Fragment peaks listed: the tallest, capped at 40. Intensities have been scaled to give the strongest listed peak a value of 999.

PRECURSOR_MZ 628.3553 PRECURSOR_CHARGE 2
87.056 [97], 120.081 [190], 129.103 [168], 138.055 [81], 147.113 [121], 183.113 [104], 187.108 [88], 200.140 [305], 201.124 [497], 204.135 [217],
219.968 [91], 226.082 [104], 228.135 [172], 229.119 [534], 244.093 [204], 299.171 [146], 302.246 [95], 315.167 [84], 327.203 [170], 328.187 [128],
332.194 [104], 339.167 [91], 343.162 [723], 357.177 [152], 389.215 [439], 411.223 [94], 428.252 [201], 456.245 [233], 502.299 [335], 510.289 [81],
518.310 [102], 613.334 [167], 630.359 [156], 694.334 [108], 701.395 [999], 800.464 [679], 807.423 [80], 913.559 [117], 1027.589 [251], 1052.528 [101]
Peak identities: 147.11 is y1, 204.14 is y2, 332.19 is y3, 389.22 is y4, 502.30 is y5, 630.36 is y6, 701.40 is y7, 800.46 is y8, 1027.59 is y10, 229.12 is b2, 343.16 is b3, 456.25 is b4, 129.10 is y1-18, 187.11 is y2-17, 613.33 is y6-17, 201.12 is a2, 315.17 is a3, 428.25 is a4, 200.14 is NL-28 internal, 226.08 is EN-18 internal, 228.14 is NL internal, 244.09 is EN internal, 299.17 is VAQ internal, 327.20 is NLV internal, 339.17 is ENL-18 internal, 357.18 is ENL internal, 87.06 is imm(N)
Proposed sequence: VENLVAQLGQGK
Probability correct: 0.99
Lower-ranked matches: none
Modified residues: none
Elemental formula: C54H94N16O18
Precursor mass error: +2.3 ppm
Bonds covered: 10 of 11
Species: Drosophila melanogaster

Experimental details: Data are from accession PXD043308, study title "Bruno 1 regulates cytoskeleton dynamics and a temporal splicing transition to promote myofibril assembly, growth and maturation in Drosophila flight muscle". In terms of species, the sample is from Drosophila melanogaster. Recorded for this sample: material: flight muscle. The digestion used trypsin. Peptides were fragmented with HCD and the spectra were recorded on Q Exactive HF.